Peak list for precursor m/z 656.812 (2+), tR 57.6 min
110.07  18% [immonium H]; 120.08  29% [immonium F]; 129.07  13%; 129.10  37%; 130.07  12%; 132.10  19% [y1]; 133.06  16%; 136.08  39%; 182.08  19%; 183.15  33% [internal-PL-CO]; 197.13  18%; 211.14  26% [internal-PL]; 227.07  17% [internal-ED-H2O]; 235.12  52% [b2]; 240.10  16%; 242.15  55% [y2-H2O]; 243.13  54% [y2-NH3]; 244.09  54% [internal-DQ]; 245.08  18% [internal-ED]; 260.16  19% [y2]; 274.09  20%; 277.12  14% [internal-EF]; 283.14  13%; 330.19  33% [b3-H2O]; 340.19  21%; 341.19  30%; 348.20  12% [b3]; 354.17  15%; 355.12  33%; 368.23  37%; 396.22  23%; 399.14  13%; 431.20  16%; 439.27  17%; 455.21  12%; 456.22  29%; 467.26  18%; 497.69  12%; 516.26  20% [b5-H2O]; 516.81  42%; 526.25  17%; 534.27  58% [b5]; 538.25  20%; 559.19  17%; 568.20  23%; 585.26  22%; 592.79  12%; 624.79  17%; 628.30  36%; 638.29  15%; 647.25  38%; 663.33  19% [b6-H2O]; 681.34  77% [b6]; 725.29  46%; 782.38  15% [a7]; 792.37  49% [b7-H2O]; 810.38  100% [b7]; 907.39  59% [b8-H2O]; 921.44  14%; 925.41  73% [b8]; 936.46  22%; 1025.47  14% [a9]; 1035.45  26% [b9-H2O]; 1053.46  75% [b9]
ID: HPLGEFEDQQL
Certainty: 99%
Alternative assignments: none in contention
Calculated mass: 1311.6095 Da
Matched intensity: 56%
Backbone bonds with an ion: 8 of 10
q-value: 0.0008

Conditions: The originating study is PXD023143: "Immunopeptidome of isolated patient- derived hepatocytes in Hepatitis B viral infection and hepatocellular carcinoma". The sample was obtained from Homo sapiens. Protease: none. Spectra were acquired by HCD fragmentation; the instrument was Orbitrap Fusion Lumos.